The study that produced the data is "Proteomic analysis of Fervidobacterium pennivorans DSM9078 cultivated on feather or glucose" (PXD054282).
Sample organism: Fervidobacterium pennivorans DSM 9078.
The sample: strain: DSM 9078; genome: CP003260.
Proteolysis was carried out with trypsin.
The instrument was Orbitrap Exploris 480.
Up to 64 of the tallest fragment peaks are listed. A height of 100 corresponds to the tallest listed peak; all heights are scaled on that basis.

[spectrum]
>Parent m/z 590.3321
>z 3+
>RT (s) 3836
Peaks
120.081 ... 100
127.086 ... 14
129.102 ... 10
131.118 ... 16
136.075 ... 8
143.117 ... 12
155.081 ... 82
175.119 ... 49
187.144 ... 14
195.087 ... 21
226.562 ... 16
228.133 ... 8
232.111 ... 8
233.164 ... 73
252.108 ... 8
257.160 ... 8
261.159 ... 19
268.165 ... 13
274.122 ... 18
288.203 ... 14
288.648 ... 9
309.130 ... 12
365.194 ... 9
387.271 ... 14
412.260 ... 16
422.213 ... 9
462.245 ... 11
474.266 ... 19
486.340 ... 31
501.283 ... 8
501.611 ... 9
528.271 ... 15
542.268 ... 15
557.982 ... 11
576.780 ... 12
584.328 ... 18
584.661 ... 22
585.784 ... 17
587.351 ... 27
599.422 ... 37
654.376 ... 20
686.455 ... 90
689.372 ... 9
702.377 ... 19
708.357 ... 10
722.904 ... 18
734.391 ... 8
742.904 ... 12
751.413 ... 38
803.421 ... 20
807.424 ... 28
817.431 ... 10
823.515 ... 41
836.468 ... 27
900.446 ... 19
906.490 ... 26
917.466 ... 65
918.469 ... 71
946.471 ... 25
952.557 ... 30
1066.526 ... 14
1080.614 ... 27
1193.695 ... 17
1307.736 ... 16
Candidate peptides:
* PGIGHNLQEHSIVLVR (prob. 99%)
Chemical formula: C78H129N25O22; Precursor error: +0.0 ppm; Bond coverage: 14 of 15; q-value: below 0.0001; Source protein: Small ribosomal subunit protein uS12 (rpsL, H9UDA2); Protein positions: 68-83; Order not fixed by the main ion series: L14-V15
Fragment matches: [(175.119, "y1+"), (387.271, "y3+"), (486.340, "y4+"), (599.422, "y5+"), (686.455, "y6+"), (823.515, "y7+"), (412.260, "y7++"), (952.557, "y8+"), (1080.614, "y9+"), (1193.695, "y10+"), (1307.736, "y11+"), (654.376, "y11++"), (722.904, "y12++"), (751.413, "y13++"), (836.468, "y15++"), (557.982, "y15+++"), (155.081, "b2+"), (268.165, "b3+"), (462.245, "b5+"), (288.648, "b6++"), (689.372, "b7+"), (817.431, "b8+"), (946.471, "b9+"), (542.268, "b10++"), (585.784, "b11++"), (257.160, "y2-NH3+"), (742.904, "y13-NH3++"), (576.780, "b11-H2O++"), (127.086, "a2+"), (584.328, "parent-H2O+++"), (584.661, "parent-NH3+++"), (195.087, "int(GH)"), (228.133, "int(NL)"), (252.108, "int(HN)"), (309.130, "int(GHN)"), (365.194, "int(HNL)"), (422.213, "int(IGHN)")]